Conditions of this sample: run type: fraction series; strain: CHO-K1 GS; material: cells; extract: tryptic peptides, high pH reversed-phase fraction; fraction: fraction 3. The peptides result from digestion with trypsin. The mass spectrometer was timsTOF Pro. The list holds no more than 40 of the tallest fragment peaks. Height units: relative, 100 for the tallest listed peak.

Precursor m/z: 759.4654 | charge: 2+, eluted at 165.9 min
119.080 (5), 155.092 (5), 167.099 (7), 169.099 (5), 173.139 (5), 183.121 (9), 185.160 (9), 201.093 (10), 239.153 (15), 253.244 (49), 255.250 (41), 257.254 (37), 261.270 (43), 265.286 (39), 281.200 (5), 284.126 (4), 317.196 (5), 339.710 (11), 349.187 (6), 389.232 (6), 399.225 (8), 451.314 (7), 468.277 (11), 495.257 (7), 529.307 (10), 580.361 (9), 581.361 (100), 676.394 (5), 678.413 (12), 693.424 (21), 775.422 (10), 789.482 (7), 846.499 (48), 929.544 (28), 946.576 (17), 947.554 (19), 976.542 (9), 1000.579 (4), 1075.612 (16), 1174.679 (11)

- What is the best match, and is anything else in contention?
  [+304.2071]-YLPPATQVVLI (prob. 99%)

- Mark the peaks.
  468.277 [b1]; 495.257 [PPATQ internal]; 581.361 [b2]; 678.413 [b3]; 846.499 [b5]; 929.544 [b6-H2O]; 947.554 [b6]; 1075.612 [b7]; 1174.679 [b8]

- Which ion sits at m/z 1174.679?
  It is b8 at m/z 1174.679: the first 8 residues (YLPPATQV), charge 1+.

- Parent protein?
  Eukaryotic initiation factor 4A-III (Eif4a3, A0A8C2QNE7), residues 207 to 217; number of other genes with the same peptide: 1.